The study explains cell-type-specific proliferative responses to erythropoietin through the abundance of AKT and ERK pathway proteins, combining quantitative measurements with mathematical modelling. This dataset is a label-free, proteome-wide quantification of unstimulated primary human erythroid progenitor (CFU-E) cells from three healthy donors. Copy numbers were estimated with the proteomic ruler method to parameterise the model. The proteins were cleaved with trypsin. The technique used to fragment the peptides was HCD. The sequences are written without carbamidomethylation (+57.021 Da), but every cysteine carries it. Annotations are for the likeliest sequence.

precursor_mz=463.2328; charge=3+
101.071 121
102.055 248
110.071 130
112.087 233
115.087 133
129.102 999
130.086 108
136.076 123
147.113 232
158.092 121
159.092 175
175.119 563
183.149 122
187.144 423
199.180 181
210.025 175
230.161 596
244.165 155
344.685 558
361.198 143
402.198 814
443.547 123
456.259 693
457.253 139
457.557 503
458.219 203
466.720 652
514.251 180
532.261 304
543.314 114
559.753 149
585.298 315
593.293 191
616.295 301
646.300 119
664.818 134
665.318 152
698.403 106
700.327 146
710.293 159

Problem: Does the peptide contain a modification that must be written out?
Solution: No.

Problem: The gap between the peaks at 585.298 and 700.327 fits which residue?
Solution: Subtraction gives 115.029, which matches the residue mass of aspartate (D) (115.027).

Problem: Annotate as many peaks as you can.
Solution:
102.06	imm(E)
112.09	imm(R-NH3)
158.09	y1-NH3
159.09	imm(W)
175.12	y1
344.69	y5^2
361.20	y2
402.20	y6^2
456.26	b4
457.56	prec-NH3^3
458.22	y3-NH3
466.72	y7^2
514.25	b9^2
532.26	y4
559.75	y9^2
585.30	b5
616.30	y10^2
700.33	b6

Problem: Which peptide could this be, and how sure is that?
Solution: RIADEDRGNWR - very high